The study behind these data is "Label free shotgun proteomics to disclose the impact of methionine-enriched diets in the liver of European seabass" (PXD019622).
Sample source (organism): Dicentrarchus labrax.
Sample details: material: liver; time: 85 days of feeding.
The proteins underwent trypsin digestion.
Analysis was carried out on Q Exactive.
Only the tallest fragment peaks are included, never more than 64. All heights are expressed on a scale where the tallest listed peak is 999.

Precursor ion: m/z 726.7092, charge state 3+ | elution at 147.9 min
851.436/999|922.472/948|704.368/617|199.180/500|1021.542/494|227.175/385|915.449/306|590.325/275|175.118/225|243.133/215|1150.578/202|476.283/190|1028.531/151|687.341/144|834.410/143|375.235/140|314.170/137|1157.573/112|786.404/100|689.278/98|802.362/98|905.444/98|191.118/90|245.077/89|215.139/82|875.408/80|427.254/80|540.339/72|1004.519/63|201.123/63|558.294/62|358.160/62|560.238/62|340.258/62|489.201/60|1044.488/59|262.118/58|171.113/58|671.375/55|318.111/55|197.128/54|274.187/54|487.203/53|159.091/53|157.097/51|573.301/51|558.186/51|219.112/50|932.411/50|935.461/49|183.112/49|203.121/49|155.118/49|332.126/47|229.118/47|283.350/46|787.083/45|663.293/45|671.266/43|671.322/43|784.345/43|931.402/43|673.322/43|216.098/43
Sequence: LLLEAMDELEVAFNNTTVR
ID confidence: 0.99
Lower-ranked matches: n/a
PTMs: none
Chemical formula: C95H156N24O32S
Error: +0.9 ppm
Intensity explained: 86%
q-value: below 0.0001
Protein: acetyl-CoA carboxylase (acaca, A0A8C4HG19)
Measured neutral mass: 2177.106 Da
Stretches of unproven order: E4-A5
Peak identities:
851.436/999 = y7|922.472/948 = y8|704.368/617 = y6|199.180/500 = a2|1021.542/494 = y9|227.175/385 = b2|915.449/306 = b8|590.325/275 = y5|175.118/225 = y1|243.133/215 = int. LE|1150.578/202 = y10|476.283/190 = y4|1028.531/151 = b9|687.341/144 = y6-NH3|834.410/143 = y7-NH3|375.235/140 = y3|314.170/137 = int. LEA|1157.573/112 = b10|786.404/100 = b7|689.278/98 = ?|802.362/98 = ?|905.444/98 = y8-NH3|191.118/90 = int. AF-CO|245.077/89 = int. DE|215.139/82 = int. LE-CO|875.408/80 = ?|427.254/80 = int. LLEA|540.339/72 = b5|1004.519/63 = y9-NH3|201.123/63 = int. TV|558.294/62 = ?|358.160/62 = int. DEL|560.238/62 = ?|340.258/62 = b3|489.201/60 = int. MDEL|1044.488/59 = ?|262.118/58 = int. FN|171.113/58 = int. VA|671.375/55 = b6|318.111/55 = int. AMD|197.128/54 = ?|274.187/54 = y2|487.203/53 = int. DELE|159.091/53 = ?|157.097/51 = ?|573.301/51 = y5-NH3|558.186/51 = ?|219.112/50 = int. AF|932.411/50 = ?|935.461/49 = ?|183.112/49 = int. TV-H2O|203.121/49 = ?|155.118/49 = ?|332.126/47 = int. EAM|229.118/47 = int. EV|283.350/46 = ?|787.083/45 = ?|663.293/45 = ?|671.266/43 = ?|671.322/43 = ?|784.345/43 = ?|931.402/43 = ?|673.322/43 = ?|216.098/43 = int. NT